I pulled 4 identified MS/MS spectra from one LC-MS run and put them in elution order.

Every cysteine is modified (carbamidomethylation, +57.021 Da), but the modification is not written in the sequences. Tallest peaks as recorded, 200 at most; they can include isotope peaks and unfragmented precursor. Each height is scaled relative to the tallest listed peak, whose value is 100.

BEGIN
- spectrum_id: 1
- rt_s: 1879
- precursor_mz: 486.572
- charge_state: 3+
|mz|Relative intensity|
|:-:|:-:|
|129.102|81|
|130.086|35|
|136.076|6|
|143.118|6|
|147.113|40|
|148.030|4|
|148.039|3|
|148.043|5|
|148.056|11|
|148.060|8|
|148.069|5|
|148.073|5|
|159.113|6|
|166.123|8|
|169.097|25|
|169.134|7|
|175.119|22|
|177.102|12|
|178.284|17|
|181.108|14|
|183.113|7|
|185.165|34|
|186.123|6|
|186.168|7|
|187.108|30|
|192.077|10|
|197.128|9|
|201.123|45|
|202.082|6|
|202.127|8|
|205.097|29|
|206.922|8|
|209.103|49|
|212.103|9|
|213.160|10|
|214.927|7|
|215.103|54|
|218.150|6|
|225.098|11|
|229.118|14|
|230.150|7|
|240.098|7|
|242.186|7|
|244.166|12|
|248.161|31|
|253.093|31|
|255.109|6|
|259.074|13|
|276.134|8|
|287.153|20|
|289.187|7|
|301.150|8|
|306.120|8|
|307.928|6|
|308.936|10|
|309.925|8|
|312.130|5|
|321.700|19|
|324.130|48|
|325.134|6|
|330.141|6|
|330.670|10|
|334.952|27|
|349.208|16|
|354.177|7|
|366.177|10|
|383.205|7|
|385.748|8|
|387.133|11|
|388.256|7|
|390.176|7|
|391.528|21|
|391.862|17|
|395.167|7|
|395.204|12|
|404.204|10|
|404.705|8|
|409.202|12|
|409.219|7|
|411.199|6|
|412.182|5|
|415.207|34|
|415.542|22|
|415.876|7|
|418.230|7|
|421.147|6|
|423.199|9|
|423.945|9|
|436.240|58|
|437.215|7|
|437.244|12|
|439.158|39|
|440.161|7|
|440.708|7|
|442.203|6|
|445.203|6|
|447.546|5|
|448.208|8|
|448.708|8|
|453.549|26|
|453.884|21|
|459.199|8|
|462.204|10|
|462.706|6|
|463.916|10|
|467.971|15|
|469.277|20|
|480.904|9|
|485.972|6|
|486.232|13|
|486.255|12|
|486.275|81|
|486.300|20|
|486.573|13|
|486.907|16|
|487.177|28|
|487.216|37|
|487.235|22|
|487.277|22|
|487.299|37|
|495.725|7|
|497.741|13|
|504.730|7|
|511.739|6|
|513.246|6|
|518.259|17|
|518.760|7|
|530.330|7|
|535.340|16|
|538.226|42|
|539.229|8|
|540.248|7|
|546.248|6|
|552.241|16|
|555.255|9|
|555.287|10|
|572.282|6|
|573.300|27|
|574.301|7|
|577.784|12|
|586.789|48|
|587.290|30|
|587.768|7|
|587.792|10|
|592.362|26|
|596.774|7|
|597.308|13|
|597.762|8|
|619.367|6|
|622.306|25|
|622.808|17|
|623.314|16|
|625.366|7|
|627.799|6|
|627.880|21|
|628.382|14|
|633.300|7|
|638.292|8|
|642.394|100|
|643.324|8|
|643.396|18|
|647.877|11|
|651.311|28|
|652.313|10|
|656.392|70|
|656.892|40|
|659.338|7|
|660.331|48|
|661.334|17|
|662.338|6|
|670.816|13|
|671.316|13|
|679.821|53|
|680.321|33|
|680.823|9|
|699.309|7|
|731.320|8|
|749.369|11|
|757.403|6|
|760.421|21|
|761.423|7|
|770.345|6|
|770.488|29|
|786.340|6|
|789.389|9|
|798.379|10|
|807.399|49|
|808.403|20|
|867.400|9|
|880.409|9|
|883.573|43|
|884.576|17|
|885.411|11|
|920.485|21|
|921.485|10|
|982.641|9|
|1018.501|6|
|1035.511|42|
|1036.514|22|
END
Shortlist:
1) VDAHDIFSHSTTK | 99%
Mods: none
Share of listed intensity explained: 46%
Protein: HTH-type transcriptional regulator CysB (cysB, P0A9F5)
Organism: Escherichia coli
Neutral mass: 1456.694 Da
Peaks accounted for: 147.113 is y1 +K | 248.161 is y2 +T | 349.208 is y3 +T | 436.240 is y4 +S | 573.300 is y5 +H | 287.153 is y5++ | 660.331 is y6 +S | 330.670 is y6++ | 807.399 is y7 +F | 404.204 is y7++ | 920.485 is y8 +I | 1035.511 is y9 +D | 518.259 is y9++ | 586.789 is y10++ +H | 391.528 is y10+++ | 622.306 is y11++ +A | 415.207 is y11+++ | 679.821 is y12++ +D | 453.549 is y12+++ | 215.103 is b2 +VD | 423.199 is b4 +AH | 212.103 is b4++ | 538.226 is b5 +D | 651.311 is b6 +I | 798.379 is b7 +F | 885.411 is b8 +S | 511.739 is b9++ +H | 555.255 is b10++ +S | 129.102 is y1-H2O | 130.086 is y1-NH3 | 230.150 is y2-H2O | 418.230 is y4-H2O | 555.287 is y5-H2O | 789.389 is y7-H2O | 577.784 is y10-H2O++ | 670.816 is y12-H2O++ | 633.300 is b6-H2O | 867.400 is b8-H2O | 546.248 is b10-H2O++ | 596.774 is b11-H2O++ | 187.108 is a2 | 395.204 is a4 | 623.314 is a6 | 486.573 is precursor+++ | 312.130 is SHS internal | 324.130 is DAH internal | 366.177 is HDI internal | 437.215 is AHDI internal | 439.158 is DAHD internal | 459.199 is FSHS internal | 513.246 is HDIF internal | 325.134 is DAH internal M+1 | 391.862 is y10+++ M+1 | 404.705 is y7++ M+1 | 415.542 is y11+++ M+1 | 415.876 is y11+++ M+2 | 437.244 is y4 M+1 | 440.161 is DAHD internal M+1 | 453.884 is y12+++ M+1 | 486.907 is precursor+++ M+1 | 518.760 is y9++ M+1 | 539.229 is b5 M+1 | 574.301 is y5 M+1 | 587.290 is y10++ M+1 | 587.792 is y10++ M+2 | 622.808 is y11++ M+1 | 652.313 is b6 M+1 | 661.334 is y6 M+1 | 662.338 is y6 M+2 | 671.316 is y12-H2O++ M+1 | 680.321 is y12++ M+1 | 680.823 is y12++ M+2 | 808.403 is y7 M+1 | 921.485 is y8 M+1 | 1036.514 is y9 M+1

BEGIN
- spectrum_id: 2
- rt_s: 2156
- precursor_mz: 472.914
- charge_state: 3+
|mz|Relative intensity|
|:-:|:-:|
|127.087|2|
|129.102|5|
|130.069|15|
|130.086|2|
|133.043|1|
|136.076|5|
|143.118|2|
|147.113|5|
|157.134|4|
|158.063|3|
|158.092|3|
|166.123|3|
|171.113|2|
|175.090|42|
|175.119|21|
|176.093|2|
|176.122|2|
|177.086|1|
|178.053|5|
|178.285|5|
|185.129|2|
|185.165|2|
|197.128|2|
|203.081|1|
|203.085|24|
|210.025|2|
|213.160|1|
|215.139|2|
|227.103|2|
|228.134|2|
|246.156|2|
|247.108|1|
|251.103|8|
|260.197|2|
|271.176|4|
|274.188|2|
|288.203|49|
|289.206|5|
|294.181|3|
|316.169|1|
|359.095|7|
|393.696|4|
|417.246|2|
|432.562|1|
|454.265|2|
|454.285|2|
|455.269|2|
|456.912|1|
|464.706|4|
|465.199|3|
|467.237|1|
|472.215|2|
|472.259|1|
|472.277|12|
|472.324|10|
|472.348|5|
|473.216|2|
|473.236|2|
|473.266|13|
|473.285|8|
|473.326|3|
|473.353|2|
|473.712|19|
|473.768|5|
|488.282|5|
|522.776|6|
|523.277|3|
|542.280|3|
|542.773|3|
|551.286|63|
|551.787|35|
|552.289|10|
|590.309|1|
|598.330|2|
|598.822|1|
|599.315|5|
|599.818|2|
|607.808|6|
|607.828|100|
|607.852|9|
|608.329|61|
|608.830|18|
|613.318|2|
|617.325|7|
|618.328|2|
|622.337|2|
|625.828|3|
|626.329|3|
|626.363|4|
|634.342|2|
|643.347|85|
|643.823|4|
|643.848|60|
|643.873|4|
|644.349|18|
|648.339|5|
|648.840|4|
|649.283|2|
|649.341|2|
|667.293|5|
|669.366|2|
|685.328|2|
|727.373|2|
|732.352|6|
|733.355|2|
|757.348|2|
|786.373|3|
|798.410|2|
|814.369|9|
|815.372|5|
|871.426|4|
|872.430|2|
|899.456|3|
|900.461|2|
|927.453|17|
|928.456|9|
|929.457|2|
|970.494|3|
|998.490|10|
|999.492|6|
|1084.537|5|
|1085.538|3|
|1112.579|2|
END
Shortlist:
1) MALGGVRDEAEIR | 99%
Mods: none
Share of listed intensity explained: 68%
Protein: Lon protease (lon, P0A9M0)
Organism: Escherichia coli
Neutral mass: 1415.720 Da
Peaks accounted for: 175.119 is y1 +R | 288.203 is y2 +I | 417.246 is y3 +E | 488.282 is y4 +A | 617.325 is y5 +E | 732.352 is y6 +D | 522.776 is y9++ +GVR | 551.286 is y10++ +G | 607.828 is y11++ +L | 643.347 is y12++ +A | 203.085 is b2 +MA | 316.169 is b3 +L | 158.092 is y1-NH3 | 271.176 is y2-NH3 | 599.315 is y5-H2O | 871.426 is y7-NH3 | 970.494 is y8-NH3 | 1084.537 is y10-NH3 | 542.280 is y10-H2O++ | 542.773 is y10-NH3++ | 598.822 is y11-H2O++ | 634.342 is y12-H2O++ | 175.090 is a2 | 467.237 is precursor-NH3+++ | 143.118 is LG-CO internal | 157.134 is AL-CO internal | 171.113 is LG internal | 185.129 is AL internal | 228.134 is LGG internal | 472.215 is RDEA internal | 176.093 is a2 M+1 | 176.122 is y1 M+1 | 289.206 is y2 M+1 | 523.277 is y9++ M+1 | 551.787 is y10++ M+1 | 552.289 is y10++ M+2 | 608.329 is y11++ M+1 | 608.830 is y11++ M+2 | 618.328 is y5 M+1 | 643.848 is y12++ M+1 | 644.349 is y12++ M+2 | 733.355 is y6 M+1 | 872.430 is y7-NH3 M+1 | 1085.538 is y10-NH3 M+1

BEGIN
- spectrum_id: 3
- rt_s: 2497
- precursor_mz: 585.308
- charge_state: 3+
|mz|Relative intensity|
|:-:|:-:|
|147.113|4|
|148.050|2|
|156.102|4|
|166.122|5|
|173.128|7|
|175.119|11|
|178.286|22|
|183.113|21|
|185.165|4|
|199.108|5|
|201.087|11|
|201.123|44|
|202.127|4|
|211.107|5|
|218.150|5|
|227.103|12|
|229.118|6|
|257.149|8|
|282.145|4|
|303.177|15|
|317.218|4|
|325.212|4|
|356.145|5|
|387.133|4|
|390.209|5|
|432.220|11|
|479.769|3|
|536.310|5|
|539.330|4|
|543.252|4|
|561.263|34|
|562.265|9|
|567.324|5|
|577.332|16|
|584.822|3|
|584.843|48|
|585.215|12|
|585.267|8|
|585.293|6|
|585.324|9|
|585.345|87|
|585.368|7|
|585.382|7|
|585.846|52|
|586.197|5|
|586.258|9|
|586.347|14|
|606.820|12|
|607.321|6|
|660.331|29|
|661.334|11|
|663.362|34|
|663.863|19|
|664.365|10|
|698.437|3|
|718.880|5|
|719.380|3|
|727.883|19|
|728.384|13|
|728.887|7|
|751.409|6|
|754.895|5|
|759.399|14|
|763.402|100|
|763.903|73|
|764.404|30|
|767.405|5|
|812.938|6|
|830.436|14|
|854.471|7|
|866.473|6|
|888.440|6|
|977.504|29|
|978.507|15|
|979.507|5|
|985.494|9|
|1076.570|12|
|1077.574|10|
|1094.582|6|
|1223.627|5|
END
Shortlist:
1) EVAEIRAPEVVEEQR | 99%
Mods: none
Share of listed intensity explained: 61%
Protein: Dual-specificity RNA methyltransferase RlmN (rlmN, Q8XAA4)
Organism: Escherichia coli
Neutral mass: 1752.902 Da
Peaks accounted for: 175.119 is y1 +R | 303.177 is y2 +Q | 432.220 is y3 +E | 561.263 is y4 +E | 660.331 is y5 +V | 759.399 is y6 +V | 888.440 is y7 +E | 985.494 is y8 +P | 606.820 is y10++ +RA | 663.362 is y11++ +I | 727.883 is y12++ +E | 763.402 is y13++ +A | 812.938 is y14++ +V | 229.118 is b2 +EV | 866.473 is b8 | 1094.582 is b10 +EV | 543.252 is y4-H2O | 718.880 is y12-H2O++ | 754.895 is y13-NH3++ | 211.107 is b2-H2O | 282.145 is b3-H2O | 751.409 is b7-H2O | 977.504 is b9-H2O | 1076.570 is b10-H2O | 201.123 is a2 | 199.108 is PE-CO internal | 201.087 is AE internal | 227.103 is PE internal | 202.127 is a2 M+1 | 562.265 is y4 M+1 | 607.321 is y10++ M+1 | 661.334 is y5 M+1 | 663.863 is y11++ M+1 | 664.365 is y11++ M+2 | 719.380 is y12-H2O++ M+1 | 728.384 is y12++ M+1 | 728.887 is y12++ M+2 | 763.903 is y13++ M+1 | 764.404 is y13++ M+2 | 978.507 is b9-H2O M+1 | 979.507 is b9-H2O M+2 | 1077.574 is b10-H2O M+1

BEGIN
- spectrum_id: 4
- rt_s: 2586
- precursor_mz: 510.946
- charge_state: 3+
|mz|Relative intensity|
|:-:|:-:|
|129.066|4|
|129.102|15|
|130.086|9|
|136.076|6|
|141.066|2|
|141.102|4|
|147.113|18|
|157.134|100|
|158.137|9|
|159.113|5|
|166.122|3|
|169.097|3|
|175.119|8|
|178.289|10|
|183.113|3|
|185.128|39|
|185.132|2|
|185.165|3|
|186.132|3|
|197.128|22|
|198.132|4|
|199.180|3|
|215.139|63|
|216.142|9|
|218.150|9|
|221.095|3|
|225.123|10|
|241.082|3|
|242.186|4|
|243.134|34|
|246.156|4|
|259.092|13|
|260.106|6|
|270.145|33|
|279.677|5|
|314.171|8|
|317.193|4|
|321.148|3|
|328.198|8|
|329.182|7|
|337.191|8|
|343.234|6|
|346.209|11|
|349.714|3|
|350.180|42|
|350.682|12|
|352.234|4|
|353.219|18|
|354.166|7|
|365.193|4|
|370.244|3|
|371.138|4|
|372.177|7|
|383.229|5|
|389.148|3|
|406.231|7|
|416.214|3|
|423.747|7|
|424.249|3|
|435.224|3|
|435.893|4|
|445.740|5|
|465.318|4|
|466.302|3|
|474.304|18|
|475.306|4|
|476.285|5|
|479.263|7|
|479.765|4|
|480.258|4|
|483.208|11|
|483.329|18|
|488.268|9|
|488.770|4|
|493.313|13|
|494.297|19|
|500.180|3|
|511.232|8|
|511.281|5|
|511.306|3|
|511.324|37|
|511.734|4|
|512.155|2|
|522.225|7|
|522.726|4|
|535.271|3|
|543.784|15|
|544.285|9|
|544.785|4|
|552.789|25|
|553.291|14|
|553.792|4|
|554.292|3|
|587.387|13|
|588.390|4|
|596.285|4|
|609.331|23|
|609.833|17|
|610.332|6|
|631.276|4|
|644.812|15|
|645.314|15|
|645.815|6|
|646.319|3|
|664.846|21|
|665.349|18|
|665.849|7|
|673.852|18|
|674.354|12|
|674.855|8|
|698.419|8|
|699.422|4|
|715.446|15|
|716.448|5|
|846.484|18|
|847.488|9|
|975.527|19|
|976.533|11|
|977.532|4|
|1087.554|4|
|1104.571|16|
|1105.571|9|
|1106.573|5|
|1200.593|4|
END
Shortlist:
1) ALEIEEMQLKQAK | 99%
Mods: none
Share of listed intensity explained: 64%
Protein: DNA-directed RNA polymerase subunit beta (rpoB, P0A8V4)
Organism: Escherichia coli
Neutral mass: 1529.816 Da
Peaks accounted for: 147.113 is y1 +K | 218.150 is y2 +A | 346.209 is y3 +Q | 474.304 is y4 +K | 587.387 is y5 +L | 715.446 is y6 +Q | 846.484 is y7 +M | 423.747 is y7++ | 975.527 is y8 +E | 488.268 is y8++ | 1104.571 is y9 +E | 552.789 is y9++ | 609.331 is y10++ +I | 673.852 is y11++ +E | 185.128 is b2 +AL | 314.171 is b3 +E | 129.102 is y1-H2O | 130.086 is y1-NH3 | 328.198 is y3-H2O | 329.182 is y3-NH3 | 698.419 is y6-NH3 | 349.714 is y6-NH3++ | 479.263 is y8-H2O++ | 1087.554 is y9-NH3 | 543.784 is y9-H2O++ | 664.846 is y11-H2O++ | 157.134 is a2 | 215.139 is LE-CO internal | 225.123 is LE-H2O internal | 241.082 is EE-H2O internal | 242.186 is LK internal | 243.134 is LE internal | 259.092 is EE internal | 260.106 is MQ internal | 354.166 is EIE-H2O internal | 370.244 is QLK internal | 371.138 is EMQ-H2O internal | 372.177 is EIE internal | 389.148 is EMQ internal | 158.137 is a2 M+1 | 186.132 is b2 M+1 | 216.142 is LE-CO internal M+1 | 424.249 is y7++ M+1 | 475.306 is y4 M+1 | 479.765 is y8-H2O++ M+1 | 488.770 is y8++ M+1 | 544.285 is y9-H2O++ M+1 | 544.785 is y9-H2O++ M+2 | 553.291 is y9++ M+1 | 553.792 is y9++ M+2 | 554.292 is y9++ M+3 | 588.390 is y5 M+1 | 609.833 is y10++ M+1 | 610.332 is y10++ M+2 | 665.349 is y11-H2O++ M+1 | 665.849 is y11-H2O++ M+2 | 674.354 is y11++ M+1 | 674.855 is y11++ M+2 | 699.422 is y6-NH3 M+1 | 716.448 is y6 M+1 | 847.488 is y7 M+1 | 976.533 is y8 M+1 | 977.532 is y8 M+2 | 1105.571 is y9 M+1 | 1106.573 is y9 M+2

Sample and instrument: The sample was prepared from Escherichia coli. The study develops and validates false-discovery-rate estimation for protein-protein interactions identified by crosslinking mass spectrometry in E. coli. In this dataset, complexes affinity-purified from E. coli K12 strains with endogenously SPA-tagged RpoB, NusG or YacL were crosslinked with the photoactivatable crosslinker sulfo-SDA. Crosslinked peptides were separated by size exclusion and acquired per fraction in duplicate injections to map the binding site of YacL on RNA polymerase. Recorded for this sample: run type: fraction series; strain: K12; material: affinity pull-down eluate from cell lysate; genotype: SPA-tagged rpoB; treatment: anti-FLAG pull-down, bait RpoB; extract: sulfo-SDA crosslinked tryptic peptides, peptide size exclusion fraction; fraction: SEC fraction 10. Proteolytic enzyme: trypsin. Instrument used: Orbitrap Fusion Lumos.